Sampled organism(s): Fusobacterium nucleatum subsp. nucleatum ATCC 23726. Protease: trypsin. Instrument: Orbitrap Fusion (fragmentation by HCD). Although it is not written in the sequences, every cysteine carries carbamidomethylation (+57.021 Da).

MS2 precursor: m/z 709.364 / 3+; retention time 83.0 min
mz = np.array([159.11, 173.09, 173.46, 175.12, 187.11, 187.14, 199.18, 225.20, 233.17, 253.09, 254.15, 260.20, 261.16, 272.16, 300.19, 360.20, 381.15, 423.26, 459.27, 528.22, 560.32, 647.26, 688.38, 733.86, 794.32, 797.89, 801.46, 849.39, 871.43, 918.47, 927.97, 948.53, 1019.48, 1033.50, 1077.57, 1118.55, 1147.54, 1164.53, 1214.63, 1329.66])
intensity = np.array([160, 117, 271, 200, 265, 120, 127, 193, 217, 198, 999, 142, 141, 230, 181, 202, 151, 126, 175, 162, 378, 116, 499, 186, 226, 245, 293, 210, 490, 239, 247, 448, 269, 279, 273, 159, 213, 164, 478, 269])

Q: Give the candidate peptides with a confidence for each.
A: GTILFGAHDHEFIQTVANR
How sure: near certain, 99%

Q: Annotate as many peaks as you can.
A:
m/z 175.12: y1
m/z 233.17: int. LF-28
m/z 253.09: int. HD
m/z 254.15: b3-18
m/z 261.16: int. LF
m/z 272.16: b3
m/z 360.20: y3
m/z 381.15: int. GAHD
m/z 459.27: y4
m/z 560.32: y5
m/z 688.38: y6
m/z 733.86: y12^2
m/z 797.89: y14^2
m/z 801.46: y7
m/z 871.43: y15^2
m/z 927.97: y16^2
m/z 948.53: y8
m/z 1077.57: y9
m/z 1214.63: y10
m/z 1329.66: y11